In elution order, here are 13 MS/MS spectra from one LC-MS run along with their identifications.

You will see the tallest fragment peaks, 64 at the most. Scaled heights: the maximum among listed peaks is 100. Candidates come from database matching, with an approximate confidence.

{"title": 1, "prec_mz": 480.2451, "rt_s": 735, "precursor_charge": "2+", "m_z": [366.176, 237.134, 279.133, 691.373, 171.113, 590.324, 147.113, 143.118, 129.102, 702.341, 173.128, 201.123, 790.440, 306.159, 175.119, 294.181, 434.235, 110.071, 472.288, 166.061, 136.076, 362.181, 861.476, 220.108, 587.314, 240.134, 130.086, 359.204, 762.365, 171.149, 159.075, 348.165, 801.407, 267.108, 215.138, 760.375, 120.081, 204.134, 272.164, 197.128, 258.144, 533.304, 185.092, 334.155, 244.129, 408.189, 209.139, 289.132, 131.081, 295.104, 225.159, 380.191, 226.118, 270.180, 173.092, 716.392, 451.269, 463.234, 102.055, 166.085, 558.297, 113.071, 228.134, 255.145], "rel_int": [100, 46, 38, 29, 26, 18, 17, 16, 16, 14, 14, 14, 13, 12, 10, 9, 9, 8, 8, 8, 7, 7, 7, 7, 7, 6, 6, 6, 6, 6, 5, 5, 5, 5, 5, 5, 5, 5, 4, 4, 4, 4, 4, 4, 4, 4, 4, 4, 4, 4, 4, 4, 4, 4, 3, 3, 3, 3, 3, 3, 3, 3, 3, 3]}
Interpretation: GTVDDISPR (90%)
Explained intensity: 12% | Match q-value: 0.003 | Residues whose order the peaks leave open: G1-T2, S7-P8
Peak identities:
- 131.081: a2
- 159.075: b2
- 175.119: y1
- 228.134: y4-NH3 2+
- 240.134: b3-H2O
- 255.145: y2-NH3
- 258.144: b3
- 359.204: y3
- 472.288: y4
- 587.314: y5
- 702.341: y6
- 801.407: y7

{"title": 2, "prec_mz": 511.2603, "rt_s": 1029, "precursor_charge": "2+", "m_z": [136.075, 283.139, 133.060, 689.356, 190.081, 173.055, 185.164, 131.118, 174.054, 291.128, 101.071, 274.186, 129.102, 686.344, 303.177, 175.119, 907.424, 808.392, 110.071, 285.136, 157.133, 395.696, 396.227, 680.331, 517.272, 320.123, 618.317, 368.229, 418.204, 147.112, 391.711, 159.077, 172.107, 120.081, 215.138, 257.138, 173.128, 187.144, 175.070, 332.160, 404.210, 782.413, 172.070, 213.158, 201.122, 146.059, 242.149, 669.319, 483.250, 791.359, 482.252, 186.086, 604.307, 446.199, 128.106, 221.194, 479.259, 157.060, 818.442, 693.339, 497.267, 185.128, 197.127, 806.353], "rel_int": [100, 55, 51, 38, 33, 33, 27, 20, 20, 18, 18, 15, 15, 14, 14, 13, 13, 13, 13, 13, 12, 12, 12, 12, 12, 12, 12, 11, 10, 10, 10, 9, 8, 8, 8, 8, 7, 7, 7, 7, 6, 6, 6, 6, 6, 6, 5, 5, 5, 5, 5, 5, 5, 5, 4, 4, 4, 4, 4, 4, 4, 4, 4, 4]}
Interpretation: VTQMWQTK (90%)
Explained intensity: 7% | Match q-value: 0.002 | Residues whose order the peaks leave open: V1-T2, M4-T7
Peak identities:
- 101.071: imm(Q)
- 129.102: y1-H2O
- 147.112: y1
- 173.128: a2
- 201.122: b2
- 693.339: y5

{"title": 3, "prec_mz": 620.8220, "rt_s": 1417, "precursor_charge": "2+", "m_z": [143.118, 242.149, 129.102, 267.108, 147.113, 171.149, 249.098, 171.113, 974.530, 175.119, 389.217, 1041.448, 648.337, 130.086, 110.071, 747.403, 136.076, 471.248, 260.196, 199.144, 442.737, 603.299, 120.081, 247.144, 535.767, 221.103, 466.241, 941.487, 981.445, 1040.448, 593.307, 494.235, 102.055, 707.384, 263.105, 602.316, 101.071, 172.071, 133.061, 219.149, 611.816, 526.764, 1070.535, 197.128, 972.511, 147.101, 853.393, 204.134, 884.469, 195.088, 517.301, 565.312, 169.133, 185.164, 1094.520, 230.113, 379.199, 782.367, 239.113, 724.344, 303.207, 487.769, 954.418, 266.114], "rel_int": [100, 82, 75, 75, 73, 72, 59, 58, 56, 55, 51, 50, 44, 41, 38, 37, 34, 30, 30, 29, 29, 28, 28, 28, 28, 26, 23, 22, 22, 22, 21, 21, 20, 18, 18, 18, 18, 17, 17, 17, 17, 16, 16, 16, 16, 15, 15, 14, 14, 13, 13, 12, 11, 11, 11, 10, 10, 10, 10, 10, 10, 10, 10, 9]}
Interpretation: GLEGHVMEQLK (99%)
Explained intensity: 47% | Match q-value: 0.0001 | Residues whose order the peaks leave open: G1-L2
Peak identities:
- 101.071: imm(Q)
- 102.055: imm(E)
- 110.071: imm(H)
- 129.102: y1-H2O
- 130.086: y1-NH3
- 143.118: a2
- 147.113: y1
- 171.113: b2
- 260.196: y2
- 442.737: y7 2+
- 466.241: a5
- 471.248: y8 2+
- 494.235: b5
- 517.301: y4
- 526.764: y9-H2O 2+
- 535.767: y9 2+
- 565.312: a6
- 593.307: b6
- 611.816: prec-H2O 2+
- 648.337: y5
- 724.344: b7
- 747.403: y6
- 853.393: b8
- 884.469: y7
- 941.487: y8
- 981.445: b9
- 1070.535: y9
- 1094.520: b10

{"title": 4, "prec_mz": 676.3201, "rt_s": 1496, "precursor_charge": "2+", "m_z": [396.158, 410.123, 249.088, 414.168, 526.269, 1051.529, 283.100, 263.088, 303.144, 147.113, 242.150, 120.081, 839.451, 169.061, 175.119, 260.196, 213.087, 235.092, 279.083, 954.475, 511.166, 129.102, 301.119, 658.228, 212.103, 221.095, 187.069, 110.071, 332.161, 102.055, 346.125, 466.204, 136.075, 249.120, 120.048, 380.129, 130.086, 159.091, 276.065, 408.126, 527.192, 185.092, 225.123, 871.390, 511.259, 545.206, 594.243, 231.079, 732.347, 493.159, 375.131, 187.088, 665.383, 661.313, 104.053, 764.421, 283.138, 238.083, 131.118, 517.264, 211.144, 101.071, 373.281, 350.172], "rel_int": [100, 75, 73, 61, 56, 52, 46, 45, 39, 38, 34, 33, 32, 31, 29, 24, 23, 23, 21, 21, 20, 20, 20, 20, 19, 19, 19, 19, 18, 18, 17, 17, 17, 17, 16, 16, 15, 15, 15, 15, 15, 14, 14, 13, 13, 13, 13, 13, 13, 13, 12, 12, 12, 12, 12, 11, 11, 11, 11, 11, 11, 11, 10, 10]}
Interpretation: EGNPDSSYEILK (99%)
Explained intensity: 28% | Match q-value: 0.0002 | Residues whose order the peaks leave open: E1-G2, Y8-E9
Peak identities:
- 102.055: a1
- 129.102: y1-H2O
- 130.086: y1-NH3
- 136.075: imm(Y)
- 147.113: y1
- 169.061: b2-H2O
- 187.069: b2
- 260.196: y2
- 283.100: b3-H2O
- 373.281: y3
- 517.264: y9-H2O 2+
- 526.269: y9 2+
- 665.383: y5
- 839.451: y7
- 954.475: y8
- 1051.529: y9

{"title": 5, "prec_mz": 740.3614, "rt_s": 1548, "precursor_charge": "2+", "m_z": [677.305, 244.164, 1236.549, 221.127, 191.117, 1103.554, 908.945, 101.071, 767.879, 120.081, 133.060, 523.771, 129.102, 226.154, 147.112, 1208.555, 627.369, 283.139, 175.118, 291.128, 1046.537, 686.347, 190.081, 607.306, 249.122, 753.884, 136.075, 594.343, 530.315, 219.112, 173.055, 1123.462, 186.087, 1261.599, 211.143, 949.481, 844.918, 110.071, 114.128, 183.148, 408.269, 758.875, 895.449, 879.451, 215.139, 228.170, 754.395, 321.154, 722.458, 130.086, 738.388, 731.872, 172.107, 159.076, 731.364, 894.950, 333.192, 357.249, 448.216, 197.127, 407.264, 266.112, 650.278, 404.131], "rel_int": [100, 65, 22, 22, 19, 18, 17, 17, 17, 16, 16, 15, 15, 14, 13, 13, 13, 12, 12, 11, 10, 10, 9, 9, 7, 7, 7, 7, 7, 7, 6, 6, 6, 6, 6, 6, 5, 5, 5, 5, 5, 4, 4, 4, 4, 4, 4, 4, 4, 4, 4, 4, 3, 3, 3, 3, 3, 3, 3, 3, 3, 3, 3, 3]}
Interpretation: AFDDEERPYLPK (90%)
Explained intensity: 31% | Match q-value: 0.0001 | Residues whose order the peaks leave open: A1-F2, D3-Y9
Peak identities:
- 120.081: imm(F)
- 129.102: y1-H2O
- 130.086: y1-NH3
- 136.075: imm(Y)
- 147.112: y1
- 191.117: a2
- 219.112: b2
- 226.154: y2-H2O
- 244.164: y2
- 357.249: y3
- 1123.462: b9
- 1208.555: a10
- 1236.549: b10
- 1261.599: y10

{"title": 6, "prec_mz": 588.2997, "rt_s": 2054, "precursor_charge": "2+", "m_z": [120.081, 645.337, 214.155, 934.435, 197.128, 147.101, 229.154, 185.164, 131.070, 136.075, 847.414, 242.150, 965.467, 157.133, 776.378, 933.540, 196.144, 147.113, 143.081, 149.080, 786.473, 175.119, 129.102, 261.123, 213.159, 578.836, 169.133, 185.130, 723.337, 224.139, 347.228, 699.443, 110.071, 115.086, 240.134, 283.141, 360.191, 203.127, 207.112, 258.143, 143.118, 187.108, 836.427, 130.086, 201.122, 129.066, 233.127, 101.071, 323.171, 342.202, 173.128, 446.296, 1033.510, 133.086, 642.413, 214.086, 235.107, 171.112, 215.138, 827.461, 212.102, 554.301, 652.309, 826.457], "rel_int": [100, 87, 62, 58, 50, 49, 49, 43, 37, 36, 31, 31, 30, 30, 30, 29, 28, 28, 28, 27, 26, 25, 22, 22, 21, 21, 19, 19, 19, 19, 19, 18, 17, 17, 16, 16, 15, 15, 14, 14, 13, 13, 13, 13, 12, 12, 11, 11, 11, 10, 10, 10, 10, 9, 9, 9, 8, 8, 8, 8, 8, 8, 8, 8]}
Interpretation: AAVSAMPELMR (99%)
Explained intensity: 26% | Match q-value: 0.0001 | Residues whose order the peaks leave open: P7-M10
Peak identities:
- 115.086: a2
- 143.081: b2
- 175.119: y1
- 214.155: a3
- 224.139: b3-H2O
- 240.134: int(AVS-H2O)
- 242.150: b3
- 258.143: int(AVS)
- 323.171: y5 2+
- 645.337: y5
- 776.378: y6
- 847.414: y7
- 1033.510: y9
Likely also present: QIFSGPVVTVK (2+, m/z 587.85): y1 147.113, y3 347.228, y4 446.296, y6 642.413, y7 699.443, y8 786.473, y9 933.540

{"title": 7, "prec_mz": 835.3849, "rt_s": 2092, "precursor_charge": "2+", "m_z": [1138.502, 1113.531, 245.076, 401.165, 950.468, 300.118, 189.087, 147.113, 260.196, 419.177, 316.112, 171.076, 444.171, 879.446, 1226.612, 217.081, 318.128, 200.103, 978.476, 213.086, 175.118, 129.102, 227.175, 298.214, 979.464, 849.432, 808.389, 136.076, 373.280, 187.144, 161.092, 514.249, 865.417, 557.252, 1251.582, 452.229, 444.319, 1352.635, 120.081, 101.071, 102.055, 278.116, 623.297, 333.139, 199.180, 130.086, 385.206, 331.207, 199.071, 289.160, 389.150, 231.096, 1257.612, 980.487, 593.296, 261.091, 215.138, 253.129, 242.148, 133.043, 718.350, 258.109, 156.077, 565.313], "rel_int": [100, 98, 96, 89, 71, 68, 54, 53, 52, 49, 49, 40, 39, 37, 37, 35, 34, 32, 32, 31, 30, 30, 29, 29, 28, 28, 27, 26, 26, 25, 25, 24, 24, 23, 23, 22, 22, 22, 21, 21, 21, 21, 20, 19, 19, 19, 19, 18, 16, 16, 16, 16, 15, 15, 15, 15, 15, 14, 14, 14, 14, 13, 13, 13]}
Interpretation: TSETIC[Carbamidomethyl]ENC[Carbamidomethyl]MAILK (99%)
Explained intensity: 43% | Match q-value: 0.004 | Residues whose order the peaks leave open: T1-S2, N8-M10
Peak identities:
- 102.055: imm(E)
- 129.102: y1-H2O
- 130.086: y1-NH3
- 133.043: imm(C(cam))
- 147.113: y1
- 161.092: a2
- 171.076: b2-H2O
- 189.087: b2
- 260.196: y2
- 298.214: int(AIL)
- 300.118: b3-H2O
- 318.128: b3
- 373.280: y3
- 401.165: b4-H2O
- 419.177: b4
- 444.319: y4
- 514.249: b5-H2O
- 849.432: y7
- 978.476: y8
- 1138.502: y9
- 1251.582: y10
- 1352.635: y11

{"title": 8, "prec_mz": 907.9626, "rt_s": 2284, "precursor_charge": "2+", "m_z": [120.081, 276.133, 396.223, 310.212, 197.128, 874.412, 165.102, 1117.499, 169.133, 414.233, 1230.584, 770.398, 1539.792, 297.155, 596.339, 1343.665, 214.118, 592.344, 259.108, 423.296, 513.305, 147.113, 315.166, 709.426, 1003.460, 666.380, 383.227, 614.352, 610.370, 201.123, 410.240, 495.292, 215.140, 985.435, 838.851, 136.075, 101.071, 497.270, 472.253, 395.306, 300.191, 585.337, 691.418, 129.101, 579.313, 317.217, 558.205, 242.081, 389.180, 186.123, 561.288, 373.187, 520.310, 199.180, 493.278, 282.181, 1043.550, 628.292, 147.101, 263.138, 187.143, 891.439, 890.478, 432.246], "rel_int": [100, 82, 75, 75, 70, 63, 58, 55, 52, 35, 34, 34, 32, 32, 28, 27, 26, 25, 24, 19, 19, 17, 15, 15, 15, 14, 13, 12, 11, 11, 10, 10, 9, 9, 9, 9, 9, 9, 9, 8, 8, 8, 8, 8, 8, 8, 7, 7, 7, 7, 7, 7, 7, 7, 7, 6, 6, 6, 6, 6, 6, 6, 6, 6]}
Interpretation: FQPVLINEPSEEDAVK (99%)
Explained intensity: 62% | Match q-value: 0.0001 | Residues whose order the peaks leave open: F1-Q2, P9-E11, A14-V15
Peak identities:
- 101.071: imm(Q)
- 120.081: imm(F)
- 129.101: y1-H2O
- 147.113: y1
- 169.133: int(PV-CO)
- 197.128: int(PV)
- 259.108: b2-NH3
- 276.133: b2
- 300.191: y3-NH3
- 310.212: int(PVL)
- 317.217: y3
- 373.187: b3
- 414.233: y4-H2O
- 423.296: int(PVLI)
- 432.246: y4
- 472.253: b4
- 558.205: int(PSEED)
- 561.288: y5
- 585.337: b5
- 666.380: int(PVLINE)
- 770.398: y14 2+
- 874.412: y8
- 985.435: y9-H2O
- 1003.460: y9
- 1117.499: y10
- 1230.584: y11
- 1343.665: y12
- 1539.792: y14

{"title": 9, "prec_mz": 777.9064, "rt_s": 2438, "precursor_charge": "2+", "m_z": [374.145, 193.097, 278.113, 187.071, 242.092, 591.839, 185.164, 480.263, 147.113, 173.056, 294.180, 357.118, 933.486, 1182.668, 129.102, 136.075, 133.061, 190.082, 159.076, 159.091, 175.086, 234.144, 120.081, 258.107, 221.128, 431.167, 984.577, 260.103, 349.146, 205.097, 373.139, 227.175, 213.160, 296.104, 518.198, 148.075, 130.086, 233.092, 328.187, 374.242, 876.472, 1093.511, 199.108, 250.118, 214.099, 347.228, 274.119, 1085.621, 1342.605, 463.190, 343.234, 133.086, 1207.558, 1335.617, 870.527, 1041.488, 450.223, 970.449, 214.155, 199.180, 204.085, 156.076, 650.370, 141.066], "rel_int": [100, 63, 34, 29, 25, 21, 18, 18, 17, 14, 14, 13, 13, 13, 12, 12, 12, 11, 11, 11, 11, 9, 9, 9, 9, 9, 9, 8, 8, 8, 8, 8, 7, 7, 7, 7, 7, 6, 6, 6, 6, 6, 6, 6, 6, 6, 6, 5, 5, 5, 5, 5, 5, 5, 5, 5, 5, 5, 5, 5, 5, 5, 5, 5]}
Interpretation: GEADPTGGPEALLLSK (99%)
Explained intensity: 22% | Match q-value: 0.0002 | Residues whose order the peaks leave open: G1-E2, P9-L13
Peak identities:
- 129.102: y1-H2O
- 130.086: y1-NH3
- 147.113: y1
- 159.076: a2
- 187.071: b2
- 234.144: y2
- 258.107: b3
- 347.228: y3
- 373.139: b4
- 591.839: y12 2+
- 870.527: y8
- 984.577: y10
- 1085.621: y11
- 1182.668: y12

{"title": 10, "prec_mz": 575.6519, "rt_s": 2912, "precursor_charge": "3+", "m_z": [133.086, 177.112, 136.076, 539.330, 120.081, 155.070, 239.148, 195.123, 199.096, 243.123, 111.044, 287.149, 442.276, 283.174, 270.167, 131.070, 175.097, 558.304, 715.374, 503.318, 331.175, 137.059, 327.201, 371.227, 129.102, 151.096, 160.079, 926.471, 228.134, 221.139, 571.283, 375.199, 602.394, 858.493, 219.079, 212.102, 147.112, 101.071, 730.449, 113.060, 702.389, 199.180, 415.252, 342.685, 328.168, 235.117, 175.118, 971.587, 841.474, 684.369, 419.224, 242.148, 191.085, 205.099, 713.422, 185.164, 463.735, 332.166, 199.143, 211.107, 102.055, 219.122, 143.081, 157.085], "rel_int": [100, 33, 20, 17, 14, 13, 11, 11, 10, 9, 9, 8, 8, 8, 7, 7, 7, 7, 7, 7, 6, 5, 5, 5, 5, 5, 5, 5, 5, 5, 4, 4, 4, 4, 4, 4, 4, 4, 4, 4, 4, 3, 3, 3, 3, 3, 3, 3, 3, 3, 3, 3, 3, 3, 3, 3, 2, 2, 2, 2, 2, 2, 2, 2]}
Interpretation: SMLVAVVVPNPETVNR (90%)
Explained intensity: 6% | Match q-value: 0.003 | Residues whose order the peaks leave open: S1-M2, V4-V8, P9-N10, P11-N15
Peak identities:
- 102.055: imm(E)
- 175.118: y1
- 191.085: a2
- 219.079: b2
- 332.166: b3
- 463.735: y8 2+
- 715.374: y6
- 926.471: y8
Likely also present: VQSAGQLALQQVGSVIK (3+, m/z 576.00): y1 147.112, b2 228.134, y5 503.318, b6 571.283, b7 684.369, y7 730.449, y9 971.587

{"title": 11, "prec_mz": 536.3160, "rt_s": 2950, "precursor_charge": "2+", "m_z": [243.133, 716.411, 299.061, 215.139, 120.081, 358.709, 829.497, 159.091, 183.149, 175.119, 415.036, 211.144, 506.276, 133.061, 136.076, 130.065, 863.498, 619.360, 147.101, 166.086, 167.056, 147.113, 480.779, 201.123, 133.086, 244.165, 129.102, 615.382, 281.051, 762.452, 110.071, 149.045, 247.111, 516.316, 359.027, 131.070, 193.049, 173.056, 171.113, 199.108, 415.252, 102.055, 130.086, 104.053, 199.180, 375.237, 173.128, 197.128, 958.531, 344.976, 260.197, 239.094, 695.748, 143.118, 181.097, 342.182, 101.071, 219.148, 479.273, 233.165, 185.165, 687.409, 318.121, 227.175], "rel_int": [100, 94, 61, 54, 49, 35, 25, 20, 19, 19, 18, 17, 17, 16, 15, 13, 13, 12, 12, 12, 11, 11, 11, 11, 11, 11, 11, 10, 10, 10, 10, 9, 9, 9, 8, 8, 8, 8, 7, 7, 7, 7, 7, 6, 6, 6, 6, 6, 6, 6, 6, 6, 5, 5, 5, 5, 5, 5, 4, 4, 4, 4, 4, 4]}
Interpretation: LELPLMVTR (99%)
Explained intensity: 47% | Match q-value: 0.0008 | Residues whose order the peaks leave open: V7-T8
Peak identities:
- 102.055: imm(E)
- 104.053: imm(M)
- 173.128: int(VT-CO)
- 175.119: y1
- 183.149: int(LP-CO)
- 201.123: int(VT)
- 211.144: int(LP)
- 215.139: a2
- 243.133: b2
- 342.182: int(PLM)
- 358.709: y6 2+
- 375.237: y3
- 415.252: y7 2+
- 506.276: y4
- 619.360: y5
- 716.411: y6
- 829.497: y7
- 958.531: y8

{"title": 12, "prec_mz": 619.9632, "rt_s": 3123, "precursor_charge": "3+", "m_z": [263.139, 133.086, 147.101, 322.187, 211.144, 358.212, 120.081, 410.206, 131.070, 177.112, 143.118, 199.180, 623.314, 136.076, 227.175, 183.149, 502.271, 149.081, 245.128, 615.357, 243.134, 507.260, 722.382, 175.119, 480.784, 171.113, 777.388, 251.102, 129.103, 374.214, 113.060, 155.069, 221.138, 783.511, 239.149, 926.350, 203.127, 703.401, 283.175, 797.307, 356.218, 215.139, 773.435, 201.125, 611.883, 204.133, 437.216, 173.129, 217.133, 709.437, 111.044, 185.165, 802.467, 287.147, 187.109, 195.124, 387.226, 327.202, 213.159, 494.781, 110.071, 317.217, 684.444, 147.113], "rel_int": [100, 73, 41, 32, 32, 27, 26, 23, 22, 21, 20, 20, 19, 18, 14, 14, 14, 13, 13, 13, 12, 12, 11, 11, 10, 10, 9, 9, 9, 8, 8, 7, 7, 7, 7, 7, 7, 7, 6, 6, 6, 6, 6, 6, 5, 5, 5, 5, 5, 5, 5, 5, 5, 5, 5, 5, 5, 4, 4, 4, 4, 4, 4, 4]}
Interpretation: DYEDGLEYAVAESVIGK (90%)
Explained intensity: 8% | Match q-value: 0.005 | Residues whose order the peaks leave open: D1-A9, A11-V14
Peak identities:
- 129.103: y1-H2O
- 136.076: imm(Y)
- 147.113: y1
- 187.109: y2-NH3
- 204.133: y2
- 251.102: a2
- 317.217: y3
- 703.401: y7
- 802.467: y8

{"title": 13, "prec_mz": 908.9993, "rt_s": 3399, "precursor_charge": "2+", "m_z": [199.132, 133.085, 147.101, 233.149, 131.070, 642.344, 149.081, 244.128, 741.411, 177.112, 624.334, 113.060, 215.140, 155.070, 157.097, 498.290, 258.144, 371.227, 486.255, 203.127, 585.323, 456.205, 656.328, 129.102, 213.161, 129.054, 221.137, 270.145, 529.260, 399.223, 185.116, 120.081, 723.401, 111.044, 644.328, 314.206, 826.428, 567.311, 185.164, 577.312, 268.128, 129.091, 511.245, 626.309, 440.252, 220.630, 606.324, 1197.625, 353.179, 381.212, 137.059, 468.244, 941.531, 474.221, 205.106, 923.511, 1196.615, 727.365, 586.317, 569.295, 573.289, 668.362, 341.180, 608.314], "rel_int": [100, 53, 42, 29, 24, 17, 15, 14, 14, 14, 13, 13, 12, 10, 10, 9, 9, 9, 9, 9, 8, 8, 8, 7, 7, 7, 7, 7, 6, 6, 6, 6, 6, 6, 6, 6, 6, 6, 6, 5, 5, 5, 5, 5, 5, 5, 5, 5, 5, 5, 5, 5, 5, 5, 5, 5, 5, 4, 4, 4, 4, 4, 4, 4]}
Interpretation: GVSPSTIVSIADSISAVLT (90%)
Explained intensity: 31% | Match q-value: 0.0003 | Residues whose order the peaks leave open: G1-V2, S5-T6, S9-I10, A11-V17, L18-T19
Peak identities:
- 129.102: a2
- 157.097: b2
- 215.140: y2-H2O
- 233.149: y2
- 244.128: b3
- 258.144: int(SAV)
- 314.206: y3-H2O
- 341.180: b4
- 371.227: int(VSIA)
- 399.223: int(PSTI)
- 498.290: int(PSTIV)
- 511.245: b6-H2O
- 529.260: b6
- 585.323: int(PSTIVS)
- 624.334: b7-H2O
- 642.344: b7
- 723.401: b8-H2O
- 741.411: b8
- 923.511: b10-H2O
- 941.531: b10
- 1196.615: b13-H2O
- 1197.625: b13-H2O 13C

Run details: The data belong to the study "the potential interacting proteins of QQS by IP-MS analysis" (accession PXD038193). Sample from Arabidopsis thaliana. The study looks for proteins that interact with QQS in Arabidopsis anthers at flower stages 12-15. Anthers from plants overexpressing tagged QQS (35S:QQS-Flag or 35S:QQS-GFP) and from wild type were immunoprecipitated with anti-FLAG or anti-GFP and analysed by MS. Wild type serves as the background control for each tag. Sample details: material: anthers; time: flower stage 12-15; genotype: QQS overexpression (35S:QQS-GFP); extract: anti-GFP immunoprecipitation. Proteins were proteolysed with trypsin. The instrument in this experiment was LTQ; ions were fragmented by HCD.